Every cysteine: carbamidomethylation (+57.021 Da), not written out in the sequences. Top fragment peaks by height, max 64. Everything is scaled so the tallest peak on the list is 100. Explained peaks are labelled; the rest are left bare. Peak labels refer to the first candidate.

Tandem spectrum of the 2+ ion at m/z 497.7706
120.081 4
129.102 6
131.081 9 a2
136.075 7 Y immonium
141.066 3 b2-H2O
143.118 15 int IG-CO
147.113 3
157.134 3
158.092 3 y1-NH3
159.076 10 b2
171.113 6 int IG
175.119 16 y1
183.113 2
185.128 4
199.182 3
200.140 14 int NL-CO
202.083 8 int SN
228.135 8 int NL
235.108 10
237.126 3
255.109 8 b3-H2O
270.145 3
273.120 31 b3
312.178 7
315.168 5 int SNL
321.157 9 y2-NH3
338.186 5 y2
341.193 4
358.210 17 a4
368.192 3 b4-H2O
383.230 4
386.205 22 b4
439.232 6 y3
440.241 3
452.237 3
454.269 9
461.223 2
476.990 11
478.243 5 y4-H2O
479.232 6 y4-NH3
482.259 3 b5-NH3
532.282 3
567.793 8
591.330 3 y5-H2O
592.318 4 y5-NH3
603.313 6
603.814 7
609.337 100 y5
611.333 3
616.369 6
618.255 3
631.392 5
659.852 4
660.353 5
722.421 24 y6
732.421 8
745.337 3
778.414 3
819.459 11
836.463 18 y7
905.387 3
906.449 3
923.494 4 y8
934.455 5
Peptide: ASNLIGTYR - 0.99
Calculated monoisotopic mass: 993.5243 Da | Matched intensity: 69% | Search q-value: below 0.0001 | Source protein: Tumor necrosis factor receptor superfamily member 21 (TNFRSF21, O75509) | Position in protein: 47-55 | Observed mass: 993.527 Da

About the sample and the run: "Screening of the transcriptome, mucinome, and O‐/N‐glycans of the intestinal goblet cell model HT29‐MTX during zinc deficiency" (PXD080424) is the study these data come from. The sample under study is from Homo sapiens. Protease used: trypsin. Peptides were fragmented with HCD and the spectra were recorded on Orbitrap Eclipse.